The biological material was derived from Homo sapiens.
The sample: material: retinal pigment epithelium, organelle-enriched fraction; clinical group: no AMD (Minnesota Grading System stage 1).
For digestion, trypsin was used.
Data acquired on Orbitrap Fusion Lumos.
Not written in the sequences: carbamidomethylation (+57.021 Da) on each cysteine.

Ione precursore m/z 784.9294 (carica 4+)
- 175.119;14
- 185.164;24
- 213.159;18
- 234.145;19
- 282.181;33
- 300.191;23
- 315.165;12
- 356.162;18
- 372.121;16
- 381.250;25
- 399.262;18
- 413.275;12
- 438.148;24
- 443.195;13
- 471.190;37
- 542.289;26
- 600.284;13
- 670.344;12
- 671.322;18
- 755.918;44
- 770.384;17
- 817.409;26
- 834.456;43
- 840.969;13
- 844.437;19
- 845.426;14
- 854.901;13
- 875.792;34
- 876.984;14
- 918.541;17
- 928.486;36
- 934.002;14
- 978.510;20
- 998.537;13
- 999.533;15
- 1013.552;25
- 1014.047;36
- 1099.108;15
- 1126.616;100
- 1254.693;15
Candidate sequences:
1) VLSVLPGSGMGIAVSTPSTQKPLVFGAMVHR, probable
Mods: none
Molecular formula: C140H234N38O39S2
Precursor mass error: -1.7 ppm
Taxon: Homo sapiens
Stretches of unproven order: V1-L2, P6-G11, A13-V14, S15-T16, P17-Q20, P22-V24, G26-A27, M28-H30
Explained peaks: {"y1": 175.119, "a2": 185.164, "b2": 213.159, "b3-H2O": 282.181, "b3": 300.191, "b4-H2O": 381.250, "b4": 399.262, "int. LSVL": 413.275, "y4": 542.289, "y6": 670.344, "y7": 817.409, "y15 2+": 834.456, "y26 3+": 875.792, "y17 2+": 928.486, "b11": 998.537, "b11 isotope": 999.533, "y19 2+": 1013.552, "y19 2+ isotope": 1014.047, "y10": 1126.616, "y11": 1254.693}